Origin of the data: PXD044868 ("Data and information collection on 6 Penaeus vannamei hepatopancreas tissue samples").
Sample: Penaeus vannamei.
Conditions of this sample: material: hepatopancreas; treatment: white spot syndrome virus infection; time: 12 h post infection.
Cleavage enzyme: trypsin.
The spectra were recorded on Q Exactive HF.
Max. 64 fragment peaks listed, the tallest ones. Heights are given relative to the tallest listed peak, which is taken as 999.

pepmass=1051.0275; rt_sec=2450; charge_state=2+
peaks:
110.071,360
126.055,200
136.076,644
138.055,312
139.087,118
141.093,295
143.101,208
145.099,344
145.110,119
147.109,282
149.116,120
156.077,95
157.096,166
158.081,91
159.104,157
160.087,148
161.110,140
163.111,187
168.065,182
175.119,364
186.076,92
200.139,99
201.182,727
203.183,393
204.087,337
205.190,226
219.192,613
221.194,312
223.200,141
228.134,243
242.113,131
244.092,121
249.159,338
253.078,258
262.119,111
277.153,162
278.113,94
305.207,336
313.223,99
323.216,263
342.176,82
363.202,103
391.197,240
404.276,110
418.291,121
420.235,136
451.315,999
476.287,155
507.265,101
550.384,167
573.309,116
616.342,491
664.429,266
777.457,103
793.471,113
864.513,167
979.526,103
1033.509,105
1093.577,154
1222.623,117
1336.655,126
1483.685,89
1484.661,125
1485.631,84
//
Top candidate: YLGGINFNENDAENVK[iTRAQ8plex] [99%]
PTMs: an iTRAQ 8-plex tag on K16
Calculated monoisotopic mass: 2100.0431 Da
Matched intensity: 29%
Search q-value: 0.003
Observed mass: 2100.040 Da
Stretches of unproven order: Y1-L2, I5-F7
Annotation:
* 451.315 = y1
* 550.384 = y2
* 664.429 = y3
* 793.471 = y4
* 864.513 = y5
* 979.526 = y6
* 1093.577 = y7
* 1222.623 = y8
* 1336.655 = y9
* 277.153 = b2
* 391.197 = b4
* 249.159 = a2
* 363.202 = a4
* 228.134 = LGG internal
* 342.176 = GGIN internal
* 136.076 = imm(Y)